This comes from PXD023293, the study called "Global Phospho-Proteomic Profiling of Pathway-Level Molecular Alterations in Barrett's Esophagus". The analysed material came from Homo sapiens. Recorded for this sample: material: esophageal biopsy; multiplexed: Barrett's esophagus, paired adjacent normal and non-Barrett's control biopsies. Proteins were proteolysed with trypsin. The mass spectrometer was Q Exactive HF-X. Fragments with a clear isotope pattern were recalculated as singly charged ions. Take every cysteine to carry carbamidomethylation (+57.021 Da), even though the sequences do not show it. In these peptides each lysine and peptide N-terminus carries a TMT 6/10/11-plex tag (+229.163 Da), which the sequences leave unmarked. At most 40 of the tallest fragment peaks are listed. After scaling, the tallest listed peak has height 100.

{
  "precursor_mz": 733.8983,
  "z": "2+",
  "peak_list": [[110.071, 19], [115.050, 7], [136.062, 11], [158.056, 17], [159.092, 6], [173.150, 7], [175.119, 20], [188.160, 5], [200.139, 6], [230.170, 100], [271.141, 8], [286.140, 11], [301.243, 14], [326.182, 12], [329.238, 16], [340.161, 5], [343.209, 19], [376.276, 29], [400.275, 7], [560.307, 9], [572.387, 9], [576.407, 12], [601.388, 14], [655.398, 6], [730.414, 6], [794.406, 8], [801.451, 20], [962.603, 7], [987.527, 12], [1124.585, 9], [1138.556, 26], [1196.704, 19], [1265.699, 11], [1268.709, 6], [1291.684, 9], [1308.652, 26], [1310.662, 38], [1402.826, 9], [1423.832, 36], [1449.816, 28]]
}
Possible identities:
1. VACIGAWHPAR 0.99
Mods: only the fixed ones
Molecular formula: C63[13C]4H104N19[15N]O15S
Monoisotopic mass: 1465.7815 Da
Precursor mass error: +0.4 ppm
Matched intensity: 48%
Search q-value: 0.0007
Observed mass: 1465.782 Da
Stretches of unproven order: P9-A10
Peak assignments:
- imm(H), 110.071
- imm(W), 159.092
- y1, 175.119
- cleaved tag, 230.170
- a1, 301.243
- y3-NH3, 326.182
- b1, 329.238
- y3, 343.209
- b2, 400.275
- b3, 560.307
- b5, 730.414
- y7, 794.406
- b6, 801.451
- b7, 987.527
- b8, 1124.585
- y10, 1138.556